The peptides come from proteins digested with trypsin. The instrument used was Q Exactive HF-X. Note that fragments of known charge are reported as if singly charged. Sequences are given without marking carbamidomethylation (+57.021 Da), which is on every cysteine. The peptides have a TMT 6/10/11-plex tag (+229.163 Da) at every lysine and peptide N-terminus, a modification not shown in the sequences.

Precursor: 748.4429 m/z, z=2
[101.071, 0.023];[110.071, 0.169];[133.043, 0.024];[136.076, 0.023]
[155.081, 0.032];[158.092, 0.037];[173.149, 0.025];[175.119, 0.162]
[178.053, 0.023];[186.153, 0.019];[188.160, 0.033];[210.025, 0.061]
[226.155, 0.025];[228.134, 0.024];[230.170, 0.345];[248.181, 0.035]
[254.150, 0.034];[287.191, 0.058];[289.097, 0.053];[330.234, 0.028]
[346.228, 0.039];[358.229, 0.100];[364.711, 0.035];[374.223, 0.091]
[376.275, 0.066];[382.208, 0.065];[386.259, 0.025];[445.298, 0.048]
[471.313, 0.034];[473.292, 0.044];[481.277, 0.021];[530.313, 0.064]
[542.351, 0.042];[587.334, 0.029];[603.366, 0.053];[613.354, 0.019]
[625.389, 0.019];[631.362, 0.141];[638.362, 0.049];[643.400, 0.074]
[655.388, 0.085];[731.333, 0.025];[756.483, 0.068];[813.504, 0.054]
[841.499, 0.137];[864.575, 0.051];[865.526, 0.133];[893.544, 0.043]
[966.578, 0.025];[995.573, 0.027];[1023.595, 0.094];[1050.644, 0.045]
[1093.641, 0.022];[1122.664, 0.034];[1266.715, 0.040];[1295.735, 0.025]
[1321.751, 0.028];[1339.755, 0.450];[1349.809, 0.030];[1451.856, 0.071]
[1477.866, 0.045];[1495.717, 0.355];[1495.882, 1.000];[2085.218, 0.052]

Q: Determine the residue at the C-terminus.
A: R, arginine.

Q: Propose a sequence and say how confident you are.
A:
1) GSVGTPLPGVQVR | 99%

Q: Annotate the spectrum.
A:
* 1495.882 = precursor
* 230.170 = cleaved tag
* 175.119 = y1
* 631.362 = b5
* 841.499 = b7
* 865.526 = y8
* 1023.595 = y10
* 374.223 = b2
* 655.388 = y6
* 382.208 = int(PGVQ)
* 530.313 = b4
* 287.191 = b1
* 813.504 = a7
* 603.366 = a5
* 638.362 = y6-17
* 445.298 = a3
* 473.292 = b3
* 346.228 = a2
* 158.092 = y1-17
* 254.150 = int(PGV)
* 1122.664 = y11
* 995.573 = b9
* 966.578 = y9
* 101.071 = immonium Q
* 481.277 = int(PGVQV)
* 613.354 = b5-18

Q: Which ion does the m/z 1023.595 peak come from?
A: m/z 1023.595 is due to y10, that is, the last 10 residues (GTPLPGVQVR), charge 1+.